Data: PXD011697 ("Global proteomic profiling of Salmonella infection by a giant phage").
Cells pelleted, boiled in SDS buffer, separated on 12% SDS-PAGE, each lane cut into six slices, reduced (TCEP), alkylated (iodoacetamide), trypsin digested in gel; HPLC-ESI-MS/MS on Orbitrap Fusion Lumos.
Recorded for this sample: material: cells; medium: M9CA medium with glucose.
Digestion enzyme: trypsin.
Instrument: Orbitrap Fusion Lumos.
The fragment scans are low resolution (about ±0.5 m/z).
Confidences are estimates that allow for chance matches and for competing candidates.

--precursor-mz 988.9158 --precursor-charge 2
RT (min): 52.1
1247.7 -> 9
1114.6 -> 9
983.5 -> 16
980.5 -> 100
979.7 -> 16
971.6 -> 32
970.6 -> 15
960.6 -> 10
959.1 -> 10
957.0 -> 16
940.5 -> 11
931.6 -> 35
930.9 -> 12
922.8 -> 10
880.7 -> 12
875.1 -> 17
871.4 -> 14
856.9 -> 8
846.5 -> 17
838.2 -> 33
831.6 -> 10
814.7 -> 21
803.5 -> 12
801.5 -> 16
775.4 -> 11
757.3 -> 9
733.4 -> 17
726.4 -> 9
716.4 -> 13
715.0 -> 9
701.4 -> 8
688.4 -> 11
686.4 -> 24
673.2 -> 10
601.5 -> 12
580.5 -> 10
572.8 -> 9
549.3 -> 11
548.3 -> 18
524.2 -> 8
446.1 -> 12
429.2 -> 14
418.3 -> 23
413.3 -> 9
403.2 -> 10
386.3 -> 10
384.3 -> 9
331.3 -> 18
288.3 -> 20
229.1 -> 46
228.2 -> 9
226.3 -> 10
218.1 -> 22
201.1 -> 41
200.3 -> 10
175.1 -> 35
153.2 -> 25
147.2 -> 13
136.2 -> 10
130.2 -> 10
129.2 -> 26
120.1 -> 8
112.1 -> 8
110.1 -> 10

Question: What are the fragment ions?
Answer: 147.2 y1, 218.1 y2, 331.3 y3, 418.3 y4, 549.3 y5, 686.4 y6, 846.5 y7, 983.5 y8, 1114.6 y9, 801.5 y15++, 875.1 y16++, 940.5 y17++, 229.1 b2, 548.3 b5, 931.6 y17-H2O++, 701.4 b7-H2O, 201.1 a2, 110.1 immonium H, 120.1 immonium F

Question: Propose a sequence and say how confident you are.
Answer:
1) PMFGDNGSGMHC(cam)HMSLAK 99%